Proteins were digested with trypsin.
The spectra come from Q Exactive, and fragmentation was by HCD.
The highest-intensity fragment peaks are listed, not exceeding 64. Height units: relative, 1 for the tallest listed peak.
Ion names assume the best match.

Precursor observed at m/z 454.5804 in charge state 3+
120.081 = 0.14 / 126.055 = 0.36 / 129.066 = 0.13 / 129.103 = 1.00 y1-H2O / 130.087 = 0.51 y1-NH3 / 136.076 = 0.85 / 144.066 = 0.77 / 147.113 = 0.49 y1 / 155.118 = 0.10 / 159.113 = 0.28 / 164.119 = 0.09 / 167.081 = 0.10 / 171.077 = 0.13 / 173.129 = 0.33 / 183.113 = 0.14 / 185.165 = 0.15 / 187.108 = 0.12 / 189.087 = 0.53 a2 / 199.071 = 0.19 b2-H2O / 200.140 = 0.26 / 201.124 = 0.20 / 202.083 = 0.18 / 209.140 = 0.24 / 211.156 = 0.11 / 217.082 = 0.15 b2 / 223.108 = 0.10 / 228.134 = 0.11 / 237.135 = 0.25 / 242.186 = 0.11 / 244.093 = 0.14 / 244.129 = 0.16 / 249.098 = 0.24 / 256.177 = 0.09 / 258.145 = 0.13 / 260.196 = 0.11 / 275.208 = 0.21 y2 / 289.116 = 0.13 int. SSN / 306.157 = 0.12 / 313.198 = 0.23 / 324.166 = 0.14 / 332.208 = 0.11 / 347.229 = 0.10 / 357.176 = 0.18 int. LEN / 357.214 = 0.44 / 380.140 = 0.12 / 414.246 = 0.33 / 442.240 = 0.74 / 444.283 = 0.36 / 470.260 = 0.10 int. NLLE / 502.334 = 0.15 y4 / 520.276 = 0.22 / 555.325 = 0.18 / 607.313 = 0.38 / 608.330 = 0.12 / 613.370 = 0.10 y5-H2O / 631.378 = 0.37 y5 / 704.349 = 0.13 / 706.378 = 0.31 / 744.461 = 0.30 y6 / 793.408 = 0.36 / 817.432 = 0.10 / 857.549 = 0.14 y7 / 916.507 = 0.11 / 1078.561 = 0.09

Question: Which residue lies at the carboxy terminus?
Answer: Lysine [K].

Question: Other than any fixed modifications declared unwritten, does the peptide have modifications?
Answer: No reportable modification.

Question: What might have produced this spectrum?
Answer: DTSSNLLENIKK
P(correct): 0.99
Other possibilities: none in contention

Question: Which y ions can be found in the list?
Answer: y1, y2, y4, y5, y6 and y7.

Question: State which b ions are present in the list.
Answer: b2.

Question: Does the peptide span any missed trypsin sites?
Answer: Yes: after K11 (1 in all).